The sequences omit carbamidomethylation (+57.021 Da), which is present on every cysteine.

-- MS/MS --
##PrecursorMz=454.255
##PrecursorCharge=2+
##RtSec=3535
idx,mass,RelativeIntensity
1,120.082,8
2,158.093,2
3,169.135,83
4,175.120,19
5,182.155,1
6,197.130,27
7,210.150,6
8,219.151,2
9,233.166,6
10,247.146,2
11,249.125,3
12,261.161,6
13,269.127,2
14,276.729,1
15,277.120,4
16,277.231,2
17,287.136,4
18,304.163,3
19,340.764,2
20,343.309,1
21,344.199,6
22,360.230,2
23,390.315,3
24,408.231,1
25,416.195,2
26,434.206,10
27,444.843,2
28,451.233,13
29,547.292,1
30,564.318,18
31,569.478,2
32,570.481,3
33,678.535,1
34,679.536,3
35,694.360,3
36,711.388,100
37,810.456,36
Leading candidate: PVFIFER, 0.99
Monoisotopic mass: 906.4963 Da | Bonds covered: 6 of 6 | Source protein: Protein purity of essence (LOC113494523, A0A7E5VK81) | Residues the ladder does not order: none
Peaks accounted for:
711.388 y(5)
169.135 a(2)
810.456 y(6)
197.130 b(2)
175.120 y(1)
564.318 y(4)
451.233 y(3)
434.206 y(3)-NH3
120.082 F immonium
233.166 FI-CO internal
344.199 b(3)
261.161 FI internal
277.120 FE internal
287.136 y(2)-NH3
694.360 y(5)-NH3
304.163 y(2)
249.125 FE-CO internal
247.146 VF internal
219.151 VF-CO internal
158.093 y(1)-NH3
360.230 VFI internal
547.292 y(4)-NH3
408.231 FIF internal

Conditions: The sample comes from Trichoplusia ni. Sample conditions: strain: High Five cells; material: purified recombinant human UBR4/KCMF1/CALM1 complex with copurified insect proteins; extract: HisTrap affinity and size-exclusion purification. For digestion, trypsin was used. Instrument: Orbitrap Exploris 480; fragmentation: HCD.